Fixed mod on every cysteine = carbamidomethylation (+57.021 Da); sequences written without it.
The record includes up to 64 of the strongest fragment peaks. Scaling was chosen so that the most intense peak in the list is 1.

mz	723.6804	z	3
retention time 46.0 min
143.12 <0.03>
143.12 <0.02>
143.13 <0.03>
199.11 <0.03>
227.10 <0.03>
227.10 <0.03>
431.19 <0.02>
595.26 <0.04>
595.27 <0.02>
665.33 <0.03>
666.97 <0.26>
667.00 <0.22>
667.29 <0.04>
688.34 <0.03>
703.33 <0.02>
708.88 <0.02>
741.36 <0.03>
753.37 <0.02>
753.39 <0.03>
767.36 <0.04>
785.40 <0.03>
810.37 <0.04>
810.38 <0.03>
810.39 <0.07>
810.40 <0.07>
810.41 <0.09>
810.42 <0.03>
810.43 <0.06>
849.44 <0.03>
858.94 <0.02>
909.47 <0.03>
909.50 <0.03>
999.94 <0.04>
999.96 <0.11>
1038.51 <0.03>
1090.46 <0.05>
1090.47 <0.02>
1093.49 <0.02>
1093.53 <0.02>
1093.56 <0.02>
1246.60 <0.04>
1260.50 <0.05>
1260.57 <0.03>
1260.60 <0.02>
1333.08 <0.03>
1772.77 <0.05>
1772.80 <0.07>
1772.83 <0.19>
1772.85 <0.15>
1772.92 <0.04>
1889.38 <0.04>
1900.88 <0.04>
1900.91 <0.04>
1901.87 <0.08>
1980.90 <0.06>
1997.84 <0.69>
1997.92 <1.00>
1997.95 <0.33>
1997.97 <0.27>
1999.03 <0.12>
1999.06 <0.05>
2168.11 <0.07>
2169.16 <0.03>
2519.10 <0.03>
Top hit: GLPEGFSGKEEEVGGDYASIK (confidence 0.75); alternatively GLPEGFSGKEEEVGGDYASLK (confidence 0.15)
Matched peaks under the best match: 1772.83 y17, 999.96 y19 2+, 1901.87 y18, 810.40 y8, 1980.90 y19-H2O, 1260.57 b12, 1038.51 y10, 143.12 a2, 909.47 y9, 753.39 y7, 741.36 y14 2+, 688.34 b7

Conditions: Derived from Gossypium hirsutum. Recorded for this sample: material: cottonseed meal protein isolate; treatment: gossypol removal (phosphoric acid in ethanol). Protease: trypsin. Spectrometer: TripleTOF 6600.